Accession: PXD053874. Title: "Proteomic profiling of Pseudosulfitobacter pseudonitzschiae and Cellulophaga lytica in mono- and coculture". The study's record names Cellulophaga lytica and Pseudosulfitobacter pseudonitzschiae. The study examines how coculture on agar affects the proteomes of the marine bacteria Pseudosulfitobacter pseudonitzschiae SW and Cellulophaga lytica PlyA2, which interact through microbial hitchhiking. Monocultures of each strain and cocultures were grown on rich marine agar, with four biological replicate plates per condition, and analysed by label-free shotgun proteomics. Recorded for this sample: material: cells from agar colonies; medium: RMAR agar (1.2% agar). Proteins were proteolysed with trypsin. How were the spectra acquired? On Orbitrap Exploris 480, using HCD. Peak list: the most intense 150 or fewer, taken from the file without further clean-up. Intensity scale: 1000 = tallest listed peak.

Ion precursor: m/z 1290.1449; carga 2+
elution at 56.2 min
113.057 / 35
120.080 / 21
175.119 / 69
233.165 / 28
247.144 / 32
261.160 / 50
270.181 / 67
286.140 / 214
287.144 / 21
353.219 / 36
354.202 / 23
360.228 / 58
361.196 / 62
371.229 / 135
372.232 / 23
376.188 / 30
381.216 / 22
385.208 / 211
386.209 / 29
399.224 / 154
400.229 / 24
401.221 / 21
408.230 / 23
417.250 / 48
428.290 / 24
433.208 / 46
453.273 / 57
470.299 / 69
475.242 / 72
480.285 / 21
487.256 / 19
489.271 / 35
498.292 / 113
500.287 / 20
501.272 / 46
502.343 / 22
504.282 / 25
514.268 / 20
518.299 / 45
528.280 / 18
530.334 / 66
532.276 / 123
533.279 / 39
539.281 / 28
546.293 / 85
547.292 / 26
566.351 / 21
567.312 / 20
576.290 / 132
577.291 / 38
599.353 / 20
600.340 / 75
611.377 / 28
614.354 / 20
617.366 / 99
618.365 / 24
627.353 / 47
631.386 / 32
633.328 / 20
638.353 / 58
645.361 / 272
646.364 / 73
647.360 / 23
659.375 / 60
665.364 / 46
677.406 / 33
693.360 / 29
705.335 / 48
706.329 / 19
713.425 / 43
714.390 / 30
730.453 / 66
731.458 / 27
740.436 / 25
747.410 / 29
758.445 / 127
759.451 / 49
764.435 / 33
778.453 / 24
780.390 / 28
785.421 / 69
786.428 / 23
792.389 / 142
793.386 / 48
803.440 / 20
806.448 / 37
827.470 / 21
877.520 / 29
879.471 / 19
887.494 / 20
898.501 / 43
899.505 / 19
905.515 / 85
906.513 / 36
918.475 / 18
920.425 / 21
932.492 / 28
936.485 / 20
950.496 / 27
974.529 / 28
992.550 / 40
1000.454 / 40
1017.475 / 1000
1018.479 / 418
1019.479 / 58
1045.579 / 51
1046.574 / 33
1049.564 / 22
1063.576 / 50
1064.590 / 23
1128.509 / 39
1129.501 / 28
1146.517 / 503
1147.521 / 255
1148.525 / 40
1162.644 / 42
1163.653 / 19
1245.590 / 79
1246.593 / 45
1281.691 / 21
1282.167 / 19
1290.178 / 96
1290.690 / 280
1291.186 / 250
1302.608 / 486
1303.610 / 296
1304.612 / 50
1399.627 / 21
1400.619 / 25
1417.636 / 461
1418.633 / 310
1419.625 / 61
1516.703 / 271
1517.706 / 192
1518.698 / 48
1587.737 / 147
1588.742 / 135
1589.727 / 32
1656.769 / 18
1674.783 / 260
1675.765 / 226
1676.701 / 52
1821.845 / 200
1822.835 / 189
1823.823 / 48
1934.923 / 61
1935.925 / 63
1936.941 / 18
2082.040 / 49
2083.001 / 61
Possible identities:
1. LDGLVFLFSAVDGVEPQSETNWR (99%)
Modifications: none
Theoretical neutral mass: 2578.2704 Da
Precursor error: +1.9 ppm
Share of listed intensity explained: 73%
Backbone bonds with an ion: 19 of 22
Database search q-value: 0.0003
Organism: Cellulophaga lytica
Cleavage: one end was not made by the enzyme
Order taken from the database: L1-G3, Q17-S18
Labelled peaks: 120.080 imm F, 175.119 y1, 233.165 int FL-CO, 247.144 int VF, 261.160 int FL, 270.181 int GLV, 286.140 b3, 287.144 b3 13C, 360.228 int LVF, 361.196 y2, 371.229 a4, 372.232 a4 13C, 381.216 b4-H2O, 385.208 int DGLV, 386.209 int DGLV 13C, 399.224 b4, 400.229 b4 13C, 408.230 int FLF, 417.250 int GLVF, 470.299 a5, 475.242 y3, 480.285 b5-H2O, 498.292 b5, 576.290 y4, 577.291 y4 13C, 617.366 a6, 618.365 a6 13C, 627.353 b6-H2O, 645.361 b6, 646.364 b6 13C, 705.335 y5, 730.453 a7, 731.458 a7 13C, 740.436 b7-H2O, 758.445 b7, 759.451 b7 13C, 877.520 a8, 905.515 b8, 906.513 b8 13C, 920.425 y7, 974.529 b9-H2O, 992.550 b9, 1000.454 y8-NH3, 1017.475 y8, 1018.479 y8 13C, 1019.479 y8 13C2, 1045.579 b10-H2O, 1046.574 b10-H2O 13C, 1063.576 b10, 1128.509 y9-H2O, 1146.517 y9, 1147.521 y9 13C, 1148.525 y9 13C2, 1162.644 b11, 1163.653 b11 13C, 1245.590 y10, 1246.593 y10 13C, 1302.608 y11, 1303.610 y11 13C, 1304.612 y11 13C2, 1399.627 y12-H2O, 1400.619 y12-NH3, 1417.636 y12, 1418.633 y12 13C, 1419.625 y12 13C2, 1516.703 y13, 1517.706 y13 13C, 1518.698 y13 13C2, 1587.737 y14, 1588.742 y14 13C, 1656.769 y15-H2O, 1674.783 y15, 1821.845 y16, 1822.835 y16 13C, 1823.823 y16 13C2, 1934.923 y17, 1935.925 y17 13C, 1936.941 y17 13C2